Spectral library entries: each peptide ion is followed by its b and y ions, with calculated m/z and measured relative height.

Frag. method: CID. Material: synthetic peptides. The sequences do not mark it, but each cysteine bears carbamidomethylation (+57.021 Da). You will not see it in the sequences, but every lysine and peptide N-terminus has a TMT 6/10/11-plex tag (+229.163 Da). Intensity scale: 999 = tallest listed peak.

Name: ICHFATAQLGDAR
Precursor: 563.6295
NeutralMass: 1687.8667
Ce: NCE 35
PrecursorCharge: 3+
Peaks
- 175.119 | 90 y1+,
- 246.156 | 450 y2+,
- 320.676 | 290 b3++,
- 330.177 | 30 y6++,
- 343.254 | 60 b1+,
- 361.183 | 60 y3+,
- 365.696 | 40 y7++,
- 394.210 | 340 b4++,
- 416.220 | 40 y8++,
- 418.204 | 210 y4+,
- 429.728 | 739 b5++,
- 451.738 | 30 y9++,
- 480.252 | 240 b6++,
- 503.285 | 160 b2+,
- 515.771 | 240 b7++,
- 525.272 | 120 y10++,
- 531.289 | 500 y5+,
- 579.800 | 300 b8++,
- 593.802 | 50 y11++,
- 636.342 | 200 b9++,
- 640.344 | 579 b3+,
- 659.347 | 190 y6+,
- 664.853 | 300 b10++,
- 673.817 | 30 y12++,
- 722.366 | 999 b11++,
- 730.384 | 170 y7+,
- 757.885 | 100 b12++,
- 787.412 | 80 b4+,
- 831.432 | 140 y8+,
- 858.449 | 50 b5+,
- 902.469 | 100 y9+,
- 959.497 | 30 b6+,
- 1030.534 | 20 b7+,
- 1049.537 | 20 y10+
END

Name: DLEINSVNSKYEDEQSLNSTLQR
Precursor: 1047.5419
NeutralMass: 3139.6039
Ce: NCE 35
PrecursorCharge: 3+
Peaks
- 345.197 | 80 b1+,
- 416.262 | 10 y3+,
- 458.281 | 40 b2+,
- 517.309 | 20 y4+,
- 587.324 | 160 b3+,
- 588.304 | 30 y10++,
- 604.341 | 60 y5+,
- 700.408 | 80 b4+,
- 718.384 | 60 y6+,
- 779.946 | 90 b10++,
- 791.871 | 10 y13++,
- 814.451 | 70 b5+,
- 831.468 | 50 y7+,
- 861.477 | 90 b11++,
- 901.483 | 70 b6+,
- 918.500 | 80 y8+,
- 925.999 | 190 b12++,
- 970.500 | 60 y14++,
- 983.512 | 999 b13++,
- 1000.551 | 50 b7+,
- 1014.016 | 160 y15++,
- 1071.037 | 70 y16++,
- 1112.063 | 70 b15++,
- 1114.594 | 60 b8+,
- 1120.571 | 50 y17++,
- 1155.579 | 80 b16++,
- 1164.087 | 80 y18++,
- 1175.601 | 460 y10+,
- 1201.626 | 20 b9+,
- 1212.121 | 80 b17++,
- 1221.109 | 130 y19++,
- 1269.142 | 90 b18++,
- 1277.651 | 140 y20++,
- 1290.628 | 110 y11+,
- 1312.658 | 30 b19++,
- 1342.172 | 40 y21++,
- 1363.182 | 20 b20++,
- 1398.714 | 160 y22++,
- 1419.671 | 60 y12+,
- 1483.753 | 150 b22++,
- 1558.884 | 10 b10+,
- 1582.734 | 60 y13+,
- 1939.992 | 20 y14+,
- 1966.017 | 10 b13+
END

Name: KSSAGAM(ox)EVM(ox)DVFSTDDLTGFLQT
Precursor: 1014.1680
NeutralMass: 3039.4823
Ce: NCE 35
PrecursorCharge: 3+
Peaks
- 361.208 | 20 y3+,
- 416.768 | 30 b4++,
- 445.279 | 20 b5++,
- 480.798 | 30 b6++,
- 554.315 | 40 b7++,
- 565.298 | 20 y5+,
- 587.428 | 20 b1+,
- 618.837 | 80 b8++,
- 666.346 | 40 y6+,
- 668.371 | 210 b9++,
- 741.888 | 120 b10++,
- 761.492 | 30 b3+,
- 779.430 | 20 y7+,
- 799.402 | 160 b11++,
- 848.936 | 789 b12++,
- 894.457 | 210 y8+,
- 922.470 | 919 b13++,
- 960.588 | 30 b6+,
- 965.986 | 240 b14++,
- 1016.510 | 20 b15++,
- 1074.024 | 160 b16++,
- 1110.531 | 40 y10+,
- 1131.537 | 200 b17++,
- 1188.079 | 519 b18++,
- 1197.563 | 290 y11+,
- 1236.666 | 10 b8+,
- 1238.603 | 509 b19++,
- 1267.114 | 330 b20++,
- 1335.734 | 50 b9+,
- 1340.648 | 999 b21++,
- 1344.632 | 170 y12+,
- 1397.190 | 869 b22++,
- 1443.700 | 10 y13+,
- 1558.727 | 10 y14+,
- 1705.763 | 20 y15+
END

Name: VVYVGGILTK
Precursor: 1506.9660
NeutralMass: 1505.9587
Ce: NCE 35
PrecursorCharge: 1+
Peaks
- 428.307 | 80 b2+,
- 477.323 | 150 y2+,
- 590.407 | 310 y3+,
- 591.370 | 450 b3+,
- 690.439 | 470 b4+,
- 703.492 | 90 y4+,
- 747.460 | 250 b5+,
- 760.513 | 200 y5+,
- 804.482 | 749 b6+,
- 817.534 | 659 y6+,
- 916.603 | 350 y7+,
- 917.566 | 999 b7+,
- 1030.650 | 829 b8+,
- 1079.666 | 609 y8+,
- 1131.698 | 549 b9+,
- 1178.735 | 599 y9+
END